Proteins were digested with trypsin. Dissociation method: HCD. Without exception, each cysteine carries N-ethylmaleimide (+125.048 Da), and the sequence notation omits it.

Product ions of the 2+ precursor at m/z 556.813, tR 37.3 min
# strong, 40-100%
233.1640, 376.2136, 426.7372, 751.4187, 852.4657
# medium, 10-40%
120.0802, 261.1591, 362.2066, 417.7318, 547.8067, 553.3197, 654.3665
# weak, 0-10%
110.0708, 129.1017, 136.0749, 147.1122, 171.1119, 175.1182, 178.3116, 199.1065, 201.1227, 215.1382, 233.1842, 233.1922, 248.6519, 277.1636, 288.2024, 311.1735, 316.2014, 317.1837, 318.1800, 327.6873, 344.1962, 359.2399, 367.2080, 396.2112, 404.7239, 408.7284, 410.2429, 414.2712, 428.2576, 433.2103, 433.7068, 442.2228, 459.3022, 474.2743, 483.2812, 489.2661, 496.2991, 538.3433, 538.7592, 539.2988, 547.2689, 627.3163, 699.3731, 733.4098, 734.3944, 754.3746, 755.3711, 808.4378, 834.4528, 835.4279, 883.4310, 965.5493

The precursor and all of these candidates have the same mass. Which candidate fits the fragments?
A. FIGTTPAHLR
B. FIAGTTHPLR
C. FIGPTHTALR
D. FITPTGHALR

D

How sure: 0.99
Interpreted peaks: 110.0708 = imm. H, 120.0802 = imm. F, 171.1119 = internal-TP-28, 175.1182 = y1, 199.1065 = internal-TP, 215.1382 = internal-IT, 233.1640 = a2, 261.1591 = b2, 277.1636 = y5(2+), 288.2024 = y2, 327.6873 = y6(2+), 344.1962 = b3-18, 359.2399 = y3, 362.2066 = b3, 367.2080 = y7-18(2+), 376.2136 = y7(2+), 417.7318 = y8-18(2+), 426.7372 = y8(2+), 474.2743 = y9-18(2+), 483.2812 = y9(2+), 496.2991 = y4, 547.8067 = parent-18(2+), 553.3197 = y5, 654.3665 = y6, 733.4098 = y7-18, 734.3944 = y7-17, 751.4187 = y7, 834.4528 = y8-18, 852.4657 = y8, 965.5493 = y9